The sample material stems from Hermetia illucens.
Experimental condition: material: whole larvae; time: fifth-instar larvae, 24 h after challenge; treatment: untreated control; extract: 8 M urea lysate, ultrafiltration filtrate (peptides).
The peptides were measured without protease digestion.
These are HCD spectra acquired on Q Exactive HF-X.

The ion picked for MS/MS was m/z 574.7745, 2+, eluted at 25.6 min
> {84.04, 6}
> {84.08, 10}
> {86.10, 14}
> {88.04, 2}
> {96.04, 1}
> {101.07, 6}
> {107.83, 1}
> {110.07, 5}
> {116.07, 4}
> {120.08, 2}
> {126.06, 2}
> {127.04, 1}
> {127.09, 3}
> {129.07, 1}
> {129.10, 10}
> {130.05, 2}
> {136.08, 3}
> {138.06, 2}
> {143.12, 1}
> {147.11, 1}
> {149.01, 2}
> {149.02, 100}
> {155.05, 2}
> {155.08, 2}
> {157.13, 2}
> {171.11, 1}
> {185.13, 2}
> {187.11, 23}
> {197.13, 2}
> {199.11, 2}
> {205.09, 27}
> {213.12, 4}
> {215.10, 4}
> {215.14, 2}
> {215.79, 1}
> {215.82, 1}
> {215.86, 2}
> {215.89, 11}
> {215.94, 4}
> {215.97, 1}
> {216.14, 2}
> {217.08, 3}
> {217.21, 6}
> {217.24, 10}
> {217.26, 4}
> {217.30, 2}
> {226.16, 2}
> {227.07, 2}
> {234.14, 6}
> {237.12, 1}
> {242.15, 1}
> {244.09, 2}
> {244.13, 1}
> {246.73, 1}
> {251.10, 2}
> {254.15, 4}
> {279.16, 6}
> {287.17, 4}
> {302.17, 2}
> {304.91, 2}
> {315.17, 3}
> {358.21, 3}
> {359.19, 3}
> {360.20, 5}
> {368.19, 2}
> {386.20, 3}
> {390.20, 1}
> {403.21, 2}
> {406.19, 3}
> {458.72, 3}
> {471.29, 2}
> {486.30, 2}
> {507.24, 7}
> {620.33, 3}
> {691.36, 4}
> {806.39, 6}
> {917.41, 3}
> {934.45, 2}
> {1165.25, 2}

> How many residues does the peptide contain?
11 residues long.

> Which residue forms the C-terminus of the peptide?
That is lysine (K).

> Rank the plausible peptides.
DVQDALTGDSK
Estimated confidence: 0.99

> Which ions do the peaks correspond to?
Imm-Q-NH3 = 84.04 | Imm-K-NH3 = 84.08 | Imm-L/I = 86.10 | a1+ = 88.04 | Imm-Q = 101.07 | y1-H2O+ = 129.10 | y1+ = 147.11 | a2+ = 187.11 | b2+ = 215.10 | y2-H2O+ = 216.14 | y2+ = 234.14 | a3+ = 315.17 | y4+ = 406.19 | y9-H2O++ = 458.72 | y5+ = 507.24 | y6+ = 620.33 | y7+ = 691.36 | y8+ = 806.39 | y9-NH3+ = 917.41 | y9+ = 934.45

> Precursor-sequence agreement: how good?
The computed m/z is 574.7751; the error is therefore -1.1 ppm.